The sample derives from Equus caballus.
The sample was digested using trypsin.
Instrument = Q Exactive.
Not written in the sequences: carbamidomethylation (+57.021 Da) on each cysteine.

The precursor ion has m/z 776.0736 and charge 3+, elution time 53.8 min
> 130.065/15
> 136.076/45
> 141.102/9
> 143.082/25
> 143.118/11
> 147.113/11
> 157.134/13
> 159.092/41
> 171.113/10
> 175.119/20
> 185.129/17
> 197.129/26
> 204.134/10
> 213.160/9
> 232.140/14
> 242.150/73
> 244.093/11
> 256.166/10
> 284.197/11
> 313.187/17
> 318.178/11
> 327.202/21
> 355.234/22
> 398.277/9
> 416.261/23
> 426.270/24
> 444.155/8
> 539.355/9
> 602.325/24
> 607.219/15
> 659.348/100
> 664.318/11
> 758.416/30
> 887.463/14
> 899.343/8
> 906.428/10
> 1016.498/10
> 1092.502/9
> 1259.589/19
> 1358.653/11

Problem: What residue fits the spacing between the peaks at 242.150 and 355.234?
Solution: Gap: 113.084 | Match: leucine or isoleucine (L/I) | Residue mass: 113.084

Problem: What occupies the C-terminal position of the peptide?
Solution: R, that is, arginine.

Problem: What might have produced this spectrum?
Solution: AAVLALWDKVNEEEVGGEALGR (confidence 0.99)

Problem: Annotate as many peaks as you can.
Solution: 143.082 (b2); 143.118 (int AV-CO); 157.134 (int LA-CO); 159.092 (immonium W); 171.113 (int AV); 175.119 (y1); 185.129 (int LA); 213.160 (int VL); 232.140 (y2); 242.150 (b3); 244.093 (int NE); 284.197 (int AVL); 355.234 (b4); 398.277 (a5); 416.261 (y4); 426.270 (b5); 539.355 (b6); 602.325 (y6); 659.348 (y7); 758.416 (y8); 887.463 (y9); 1016.498 (y10); 1259.589 (y12); 1358.653 (y13)